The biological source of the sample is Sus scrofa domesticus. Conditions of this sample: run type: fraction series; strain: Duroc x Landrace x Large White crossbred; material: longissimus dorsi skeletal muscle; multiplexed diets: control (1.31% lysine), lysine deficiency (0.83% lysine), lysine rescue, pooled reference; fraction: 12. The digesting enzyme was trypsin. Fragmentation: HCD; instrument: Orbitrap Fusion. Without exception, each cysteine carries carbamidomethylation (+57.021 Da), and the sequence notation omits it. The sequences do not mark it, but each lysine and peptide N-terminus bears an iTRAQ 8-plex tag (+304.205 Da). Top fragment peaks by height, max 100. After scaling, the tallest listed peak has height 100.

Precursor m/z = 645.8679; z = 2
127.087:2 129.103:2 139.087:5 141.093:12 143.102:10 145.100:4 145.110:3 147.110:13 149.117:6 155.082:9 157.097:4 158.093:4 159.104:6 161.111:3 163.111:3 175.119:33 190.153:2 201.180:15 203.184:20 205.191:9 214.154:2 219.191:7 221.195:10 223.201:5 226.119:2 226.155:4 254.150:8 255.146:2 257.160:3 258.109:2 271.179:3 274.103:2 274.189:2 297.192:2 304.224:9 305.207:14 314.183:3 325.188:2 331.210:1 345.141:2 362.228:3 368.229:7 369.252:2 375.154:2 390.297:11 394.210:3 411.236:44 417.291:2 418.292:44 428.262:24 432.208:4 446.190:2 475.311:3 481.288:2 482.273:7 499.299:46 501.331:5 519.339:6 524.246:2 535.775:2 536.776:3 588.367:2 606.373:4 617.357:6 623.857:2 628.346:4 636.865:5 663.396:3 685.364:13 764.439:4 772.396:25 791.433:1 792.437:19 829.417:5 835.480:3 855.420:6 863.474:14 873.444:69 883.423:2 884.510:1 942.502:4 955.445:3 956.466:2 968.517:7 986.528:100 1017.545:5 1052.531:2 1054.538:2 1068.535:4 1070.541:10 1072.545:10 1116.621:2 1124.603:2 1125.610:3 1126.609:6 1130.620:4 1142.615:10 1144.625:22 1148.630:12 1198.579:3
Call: LTSGEAPGVR, 99%
PTMs: only the fixed ones
Chemical formula: C48[13C]7H95N16[15N]O18
Calculated mass: 1289.7246 Da
Intensity explained: 51%
Bond coverage: 9 of 9
Neutral mass: 1289.721 Da
Peaks accounted for: int(PG-CO) 127.087; int(GV-CO) 129.103; int(PG) 155.082; int(GV) 157.097; y1-NH3 158.093; y1 175.119; int(APG) 226.119; int(PGV) 254.150; y2-NH3 257.160; int(GEA) 258.109; int(SGE) 274.103; y2 274.189; y3-NH3 314.183; int(APGV) 325.188; y3 331.210; int(SGEA) 345.141; int(TSGE) 375.154; a1 390.297; y4-NH3 411.236; b1 418.292; y4 428.262; y5-NH3 482.273; y5 499.299; b2-H2O 501.331; b2 519.339; b3-H2O 588.367; b3 606.373; y6 628.346; p-H2O++ 636.865; b4 663.396; y7 685.364; y8 772.396; b5 792.437; a6 835.480; y9-H2O 855.420; b6 863.474; y9 873.444; b7-H2O 942.502; b8 1017.545; b9 1116.621